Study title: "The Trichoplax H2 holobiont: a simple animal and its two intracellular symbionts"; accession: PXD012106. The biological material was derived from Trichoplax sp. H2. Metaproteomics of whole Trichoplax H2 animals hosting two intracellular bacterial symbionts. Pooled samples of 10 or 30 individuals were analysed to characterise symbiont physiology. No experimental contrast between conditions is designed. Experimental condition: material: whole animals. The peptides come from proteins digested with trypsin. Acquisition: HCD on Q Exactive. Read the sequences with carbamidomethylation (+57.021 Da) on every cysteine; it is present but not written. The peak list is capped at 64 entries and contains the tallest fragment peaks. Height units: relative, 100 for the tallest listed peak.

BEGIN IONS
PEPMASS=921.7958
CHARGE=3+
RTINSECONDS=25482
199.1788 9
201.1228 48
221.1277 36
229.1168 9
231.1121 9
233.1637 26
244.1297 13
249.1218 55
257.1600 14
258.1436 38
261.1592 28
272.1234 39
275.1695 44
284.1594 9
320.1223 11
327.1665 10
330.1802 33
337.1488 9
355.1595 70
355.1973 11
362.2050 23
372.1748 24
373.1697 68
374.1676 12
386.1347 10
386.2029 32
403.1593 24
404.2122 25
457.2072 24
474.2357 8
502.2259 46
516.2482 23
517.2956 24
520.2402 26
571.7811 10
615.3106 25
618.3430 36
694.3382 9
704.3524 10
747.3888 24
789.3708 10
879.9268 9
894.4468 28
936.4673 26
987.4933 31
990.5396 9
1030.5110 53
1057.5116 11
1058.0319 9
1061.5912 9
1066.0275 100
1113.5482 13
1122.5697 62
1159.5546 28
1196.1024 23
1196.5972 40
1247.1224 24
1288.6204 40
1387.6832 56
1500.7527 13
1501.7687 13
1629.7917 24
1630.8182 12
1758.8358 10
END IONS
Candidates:
1. GDVTFLASTLEEIVEQHFETLEQK [99%]
PTMs: none
Chemical formula: C123H191N29O43
Mass error: +0.2 ppm
Bond coverage: 18 of 23
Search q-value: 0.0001
From protein: NWD1/2-like winged helix-turn-helix domain-containing protein (TRIADDRAFT_18392, B3RI55)
Position in protein: 68-91
Measured neutral mass: 2762.366 Da
Stretches of unproven order: G1-V3, S8-T9, Q16-H17, Q23-K24
Peak assignments:
1066.0275: y18++
355.1595: b4-H2O
373.1697: b4
1122.5697: y19++
1387.6832: y11
249.1218: internal TF
1030.5110: y17++
201.1228: internal VT
502.2259: b5-H2O
275.1695: y2
1288.6204: y10
1196.5972: y20++ iso1
272.1234: b3
258.1436: y2-NH3
221.1277: internal TF-CO
618.3430: y5
386.2029: y3-H2O
261.1592: internal FL
1159.5546: y9
894.4468: y7
233.1637: internal FL-CO
520.2402: b5
936.4673: y15++
404.2122: y3
615.3106: b6-H2O
1629.7917: y13
517.2956: y4
372.1748: internal LEE
747.3888: y6
362.2050: internal TFL
1196.1024: y20++
257.1600: y2-H2O
244.1297: a3
1501.7687: y12 iso1
1113.5482: y19-H2O++
1500.7527: y12
1057.5116: y18-NH3++
571.7811: y9-NH3++
704.3524: b7
1758.8358: y14
229.1168: internal VE
231.1121: internal TF-H2O
694.3382: y11++
879.9268: y14++